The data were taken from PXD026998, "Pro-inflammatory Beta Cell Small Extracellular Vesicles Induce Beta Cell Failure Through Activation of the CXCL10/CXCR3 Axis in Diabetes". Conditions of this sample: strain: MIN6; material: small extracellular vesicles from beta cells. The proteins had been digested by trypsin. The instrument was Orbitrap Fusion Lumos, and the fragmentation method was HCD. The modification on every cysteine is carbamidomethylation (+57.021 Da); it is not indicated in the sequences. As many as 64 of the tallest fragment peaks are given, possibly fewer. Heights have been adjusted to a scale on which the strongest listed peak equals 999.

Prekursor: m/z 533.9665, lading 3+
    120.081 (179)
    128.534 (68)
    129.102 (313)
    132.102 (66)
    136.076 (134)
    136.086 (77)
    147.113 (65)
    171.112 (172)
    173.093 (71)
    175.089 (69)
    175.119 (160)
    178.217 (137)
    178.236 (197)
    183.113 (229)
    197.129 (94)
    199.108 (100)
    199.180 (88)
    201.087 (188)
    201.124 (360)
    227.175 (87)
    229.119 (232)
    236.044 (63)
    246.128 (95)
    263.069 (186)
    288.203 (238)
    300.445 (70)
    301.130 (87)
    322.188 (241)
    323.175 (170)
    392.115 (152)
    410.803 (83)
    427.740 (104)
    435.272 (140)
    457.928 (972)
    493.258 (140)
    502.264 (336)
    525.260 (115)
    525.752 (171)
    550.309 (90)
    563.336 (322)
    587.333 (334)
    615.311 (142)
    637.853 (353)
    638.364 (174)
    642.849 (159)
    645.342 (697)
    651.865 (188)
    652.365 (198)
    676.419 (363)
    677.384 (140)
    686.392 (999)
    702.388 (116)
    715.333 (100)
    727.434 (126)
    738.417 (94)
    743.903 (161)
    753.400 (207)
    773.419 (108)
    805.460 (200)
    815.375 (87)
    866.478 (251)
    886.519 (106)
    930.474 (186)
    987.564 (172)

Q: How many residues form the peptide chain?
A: Peptide length = 14 residues.

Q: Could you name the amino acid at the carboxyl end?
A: Arginine, written R.

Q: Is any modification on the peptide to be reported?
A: None.

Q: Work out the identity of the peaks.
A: 175.119 y1, 288.203 y2, 645.342 y5, 323.175 y5 2+, 773.419 y6, 886.519 y7, 987.564 y8, 587.333 y10 2+, 637.853 y11 2+, 686.392 y12 2+, 457.928 y12 3+, 743.903 y13 2+, 229.119 b2, 677.384 y12-H2O 2+, 201.124 a2

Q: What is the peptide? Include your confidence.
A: {"LDPTSVTLKPMEIR": "confident"}
Likely interfering peptide: M[+15.9949]DELQLFR (2+, m/z 534.27): 263.069 b2, 322.188 y2, 392.115 b3, 435.272 y3, 676.419 y5, 805.460 y6